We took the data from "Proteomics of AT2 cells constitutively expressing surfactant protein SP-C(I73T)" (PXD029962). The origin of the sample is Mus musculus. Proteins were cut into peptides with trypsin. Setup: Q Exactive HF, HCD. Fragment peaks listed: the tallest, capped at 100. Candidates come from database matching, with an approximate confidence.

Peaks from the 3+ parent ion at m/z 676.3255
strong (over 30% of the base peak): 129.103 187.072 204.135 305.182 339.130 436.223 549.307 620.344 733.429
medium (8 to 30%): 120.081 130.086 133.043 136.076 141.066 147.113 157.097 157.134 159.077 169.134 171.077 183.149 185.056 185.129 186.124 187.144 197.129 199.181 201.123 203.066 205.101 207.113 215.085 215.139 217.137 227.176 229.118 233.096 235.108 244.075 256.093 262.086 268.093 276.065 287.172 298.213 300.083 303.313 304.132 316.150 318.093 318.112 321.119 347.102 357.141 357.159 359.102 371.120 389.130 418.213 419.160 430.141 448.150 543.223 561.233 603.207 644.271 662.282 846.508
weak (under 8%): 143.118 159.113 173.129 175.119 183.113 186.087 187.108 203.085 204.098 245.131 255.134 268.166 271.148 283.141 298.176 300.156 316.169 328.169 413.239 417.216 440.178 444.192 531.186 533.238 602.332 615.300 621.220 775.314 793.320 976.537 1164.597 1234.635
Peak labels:
* 129.103 = y1-H2O
* 130.086 = y1-NH3
* 133.043 = imm. C(cam)
* 147.113 = y1
* 157.134 = int. LA-CO
* 159.077 = a2
* 185.056 = int. DS-H2O
* 185.129 = int. LA
* 186.124 = y2-H2O
* 187.072 = b2
* 187.108 = y2-NH3
* 187.144 = int. TI-CO
* 197.129 = int. TI-H2O
* 199.181 = int. LL-CO
* 201.123 = int. DL-CO
* 203.066 = int. DS
* 203.085 = int. MA
* 204.135 = y2
* 205.101 = int. TM-CO
* 215.085 = int. TM-H2O
* 215.139 = int. TI
* 217.137 = int. LM-CO
* 227.176 = int. LL
* 229.118 = int. DL
* 233.096 = int. TM
* 244.075 = int. C[Carbamidomethyl]T-H2O
* 245.131 = int. LM
* 262.086 = int. C[Carbamidomethyl]T
* 276.065 = int. DC[Carbamidomethyl]
* 287.172 = y3-H2O
* 298.213 = int. LLA
* 300.083 = int. DSD-H2O
* 304.132 = int. TMA
* 305.182 = y3
* 316.150 = int. SDL
* 316.169 = int. ALM
* 318.093 = int. DSD
* 318.112 = int. MAD
* 347.102 = b3
* 389.130 = int. ADSD
* 413.239 = int. DLLA
* 417.216 = int. ITMA
* 418.213 = y4-H2O
* 419.160 = int. TMAD
* 430.141 = b4-H2O
* 436.223 = y4
* 448.150 = b4
* 533.238 = a5
* 543.223 = b5-H2O
* 549.307 = y5
* 561.233 = b5
* 602.332 = y6-H2O
* 620.344 = y6
* 644.271 = b6-H2O
* 662.282 = b6
* 733.429 = y7
* 775.314 = b7-H2O
* 793.320 = b7
* 846.508 = y8
* 1234.635 = y12
Peptide candidates:
#1 ADC[Carbamidomethyl]TITMADSDLLALMTGK, confident, 99%
Modified residues: carbamidomethylation on C3; Calculated monoisotopic mass: 2025.9421 Da; Precursor mass error: +6.2 ppm; Explained intensity: 73%; Bonds covered: 14 of 18; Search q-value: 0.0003; Neutral mass: 2025.955 Da